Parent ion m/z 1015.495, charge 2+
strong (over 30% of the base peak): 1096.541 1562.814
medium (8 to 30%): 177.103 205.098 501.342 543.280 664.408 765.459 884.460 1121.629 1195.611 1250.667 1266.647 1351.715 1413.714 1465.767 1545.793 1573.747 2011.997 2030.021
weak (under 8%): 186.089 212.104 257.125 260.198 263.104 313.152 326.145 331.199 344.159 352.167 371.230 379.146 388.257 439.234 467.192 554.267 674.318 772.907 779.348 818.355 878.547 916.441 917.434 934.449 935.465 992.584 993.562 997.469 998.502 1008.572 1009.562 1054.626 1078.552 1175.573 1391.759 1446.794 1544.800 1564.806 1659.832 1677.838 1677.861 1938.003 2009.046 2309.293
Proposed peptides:
#1 ANASIC[+57.0215]FAVPDPLMPDPSK (prob. 90%)
Mods: carbamidomethylation on C6; Cleavages seen: 12 of 18; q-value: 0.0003; Species: Homo sapiens; Order taken from the database: A1-N2, P10-D11, P12-L13, P15-D16, P17-K19
Identified fragments: 1096.541: y10, 884.460: y8, 1573.747: y14, 543.280: y5, 1195.611: y11, 1266.647: y12, 1413.714: y13, 326.145: b4-H2O, 331.199: y3, 818.355: b8-NH3, 379.146: internal C[+57.0215]FA, 674.318: y6, 439.234: b5-H2O, 934.449: b9, 916.441: b9-H2O, 186.089: b2, 344.159: b4, 554.267: internal PDPLM, 257.125: b3
Probable co-eluting peptide: GFFDPNTEENLTYLQLK [z=2] - 205.098: b2, 260.198: y2, 352.167: b3, 388.257: y3, 467.192: b4, 501.342: y4, 664.408: y5, 765.459: y6, 992.584: y8, 1121.629: y9, 1250.667: y10, 1351.715: y11, 1465.767: y12, 1562.814: y13, 1677.838: y14

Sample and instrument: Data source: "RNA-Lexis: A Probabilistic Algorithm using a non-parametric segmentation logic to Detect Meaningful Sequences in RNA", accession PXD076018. Origin (species): Homo sapiens. The peptides result from digestion with trypsin. The instrument used was Orbitrap Exploris 480. Charge deconvolution was applied to those fragments whose charge was readable.